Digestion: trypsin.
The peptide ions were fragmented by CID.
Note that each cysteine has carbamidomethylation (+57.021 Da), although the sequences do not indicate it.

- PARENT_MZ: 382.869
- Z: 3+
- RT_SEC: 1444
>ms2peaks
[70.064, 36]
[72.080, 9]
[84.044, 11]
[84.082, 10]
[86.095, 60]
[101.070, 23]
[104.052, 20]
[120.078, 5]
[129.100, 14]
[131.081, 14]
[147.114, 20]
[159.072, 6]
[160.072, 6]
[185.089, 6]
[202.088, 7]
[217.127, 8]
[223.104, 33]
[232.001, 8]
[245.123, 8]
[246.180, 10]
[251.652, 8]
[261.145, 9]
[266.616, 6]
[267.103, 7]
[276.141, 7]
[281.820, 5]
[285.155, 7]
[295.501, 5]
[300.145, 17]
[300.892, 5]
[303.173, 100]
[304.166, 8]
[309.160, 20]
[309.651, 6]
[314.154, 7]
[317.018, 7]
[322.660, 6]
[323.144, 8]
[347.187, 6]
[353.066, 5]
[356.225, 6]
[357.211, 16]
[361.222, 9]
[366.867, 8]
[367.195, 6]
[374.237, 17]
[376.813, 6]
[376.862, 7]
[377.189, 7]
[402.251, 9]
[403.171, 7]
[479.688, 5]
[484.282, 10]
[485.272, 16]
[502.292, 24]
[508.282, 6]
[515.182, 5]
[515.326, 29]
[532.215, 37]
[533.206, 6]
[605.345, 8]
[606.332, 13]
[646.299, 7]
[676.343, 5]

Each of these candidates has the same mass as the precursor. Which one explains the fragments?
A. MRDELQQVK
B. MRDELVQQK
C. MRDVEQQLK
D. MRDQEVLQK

The answer is A. Matched b and y ions: 10 for A, 8 for B, 4 for C and 4 for D.

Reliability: 99%
Interpreted peaks:
- L/I immonium, 86.095
- b4, 532.215
- y4, 502.292
- Q immonium, 101.070
- y1, 147.114
- M immonium, 104.052
- y3, 374.237
- y4-NH3, 485.272
- y3-NH3, 357.211
- y1-H2O, 129.100
- E-H2O immonium, 84.044
- y2, 246.180
- K-NH3 immonium, 84.082
- y4-H2O, 484.282
- V immonium, 72.080
- y4++, 251.652
- b5-H2O++, 314.154
- b3, 403.171
- b3++, 202.088
- precursor-NH3+++, 377.189
- precursor-H2O+++, 376.862
- y3-H2O, 356.225
- b4++, 266.616
- y8++, 508.282
- b4-NH3, 515.182